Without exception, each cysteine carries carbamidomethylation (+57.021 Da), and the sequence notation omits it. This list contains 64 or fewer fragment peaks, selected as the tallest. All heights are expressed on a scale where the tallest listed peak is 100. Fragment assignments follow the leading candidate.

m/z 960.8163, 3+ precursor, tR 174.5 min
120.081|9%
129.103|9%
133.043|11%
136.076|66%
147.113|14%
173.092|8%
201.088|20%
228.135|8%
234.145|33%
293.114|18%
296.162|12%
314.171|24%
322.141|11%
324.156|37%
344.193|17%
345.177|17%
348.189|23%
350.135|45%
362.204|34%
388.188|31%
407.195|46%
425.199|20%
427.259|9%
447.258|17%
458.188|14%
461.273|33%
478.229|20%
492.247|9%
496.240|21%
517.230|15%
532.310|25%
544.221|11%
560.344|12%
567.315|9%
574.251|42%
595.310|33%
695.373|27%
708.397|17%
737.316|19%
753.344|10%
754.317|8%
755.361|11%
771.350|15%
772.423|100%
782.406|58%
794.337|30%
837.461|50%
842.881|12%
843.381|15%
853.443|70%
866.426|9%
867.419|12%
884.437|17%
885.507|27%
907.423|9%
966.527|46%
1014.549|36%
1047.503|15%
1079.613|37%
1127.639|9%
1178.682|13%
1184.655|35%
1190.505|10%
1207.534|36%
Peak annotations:
ion	m/z
y1 +K	147.113
y2 +S	234.145
y3 +Q	362.204
y4 +V	461.273
y5 +A	532.310
y6 +Y	695.373
y6^2	348.189
y7 +S	782.406
y8 +A	853.443
y9 +L	966.527
y10 +L	1079.613
y11 +V	1178.682
y16^2	837.461
b2 +EA	201.088
b3 +I	314.171
b4 +L	427.259
b7 +NDD	771.350
b8 +I	884.437
b9 +Y	1047.503
b10 +C	1207.534
y1-H2O	129.103
y3-H2O	344.193
y3-NH3	345.177
b3-H2O	296.162
b7-H2O	753.344
b8-H2O	866.426
b8-NH3	867.419
b10-NH3	1190.505
a2	173.092
internal LN	228.135
internal ASY	322.141
internal PPE	324.156
internal LNDD	458.188
internal PPETA	496.240
internal PPETAV	595.310
imm(C(cam))	133.043
imm(Y)	136.076
Best hit: EAILNDDIYCPPETAVLLASYAVQSK
Est. probability: 0.99
Competing matches: n/a
Theoretical neutral mass: 2879.4263 Da
Error: +0.3 ppm
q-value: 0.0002

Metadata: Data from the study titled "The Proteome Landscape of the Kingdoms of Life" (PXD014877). The proteins had been digested by trypsin. Spectra were recorded on Q Exactive using HCD fragmentation.